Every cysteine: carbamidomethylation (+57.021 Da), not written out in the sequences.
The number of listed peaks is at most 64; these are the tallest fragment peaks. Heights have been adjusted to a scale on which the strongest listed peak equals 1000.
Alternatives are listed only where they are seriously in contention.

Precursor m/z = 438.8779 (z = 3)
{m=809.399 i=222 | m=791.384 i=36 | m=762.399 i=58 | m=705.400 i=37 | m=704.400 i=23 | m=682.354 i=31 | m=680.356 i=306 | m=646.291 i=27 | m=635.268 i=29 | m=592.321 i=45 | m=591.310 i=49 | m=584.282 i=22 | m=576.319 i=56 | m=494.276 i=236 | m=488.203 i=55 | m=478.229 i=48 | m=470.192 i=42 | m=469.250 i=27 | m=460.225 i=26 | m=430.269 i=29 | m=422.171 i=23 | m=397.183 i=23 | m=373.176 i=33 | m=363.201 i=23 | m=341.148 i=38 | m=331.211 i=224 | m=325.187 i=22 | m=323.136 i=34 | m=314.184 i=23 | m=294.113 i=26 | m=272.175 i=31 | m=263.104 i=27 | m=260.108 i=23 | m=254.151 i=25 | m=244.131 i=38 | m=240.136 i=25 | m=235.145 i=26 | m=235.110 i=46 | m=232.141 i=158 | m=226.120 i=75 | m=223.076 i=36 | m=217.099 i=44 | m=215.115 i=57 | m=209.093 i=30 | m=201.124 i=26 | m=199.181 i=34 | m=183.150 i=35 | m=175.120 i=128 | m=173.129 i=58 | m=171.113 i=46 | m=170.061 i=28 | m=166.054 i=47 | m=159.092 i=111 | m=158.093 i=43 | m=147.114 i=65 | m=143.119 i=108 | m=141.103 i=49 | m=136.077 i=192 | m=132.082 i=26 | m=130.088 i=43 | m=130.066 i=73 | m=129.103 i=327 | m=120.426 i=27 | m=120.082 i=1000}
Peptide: FDDKEWYVGR (secure)
PTMs: none
Formula: C61H83N15O18
Calculated monoisotopic mass: 1313.6041 Da
Precursor error: +5.9 ppm
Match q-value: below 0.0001
Protein match: Polyadenylate-binding protein 2 (PAB2, P42731)
Interpreted peaks: 175.120 y1, 232.141 y2, 331.211 y3, 494.276 y4, 680.356 y5, 809.399 y6, 469.250 y7(2+), 584.282 y9(2+), 263.104 b2, 635.268 b5, 158.093 y1-NH3, 215.115 y2-NH3, 314.184 y3-NH3, 791.384 y6-H2O, 235.110 a2, 244.131 int DK, 373.176 int DKE, 488.203 int DDKE, 120.082 imm F, 136.077 imm Y, 159.092 imm W

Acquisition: Source species: Arabidopsis thaliana. Recorded for this sample: strain: Col-0; genotype: wild type; material: seedlings (cotyledons); treatment: lincomycin; time: 6 days after sowing; extract: soluble protein fraction. Protein digestion was performed with trypsin. Run on Q Exactive.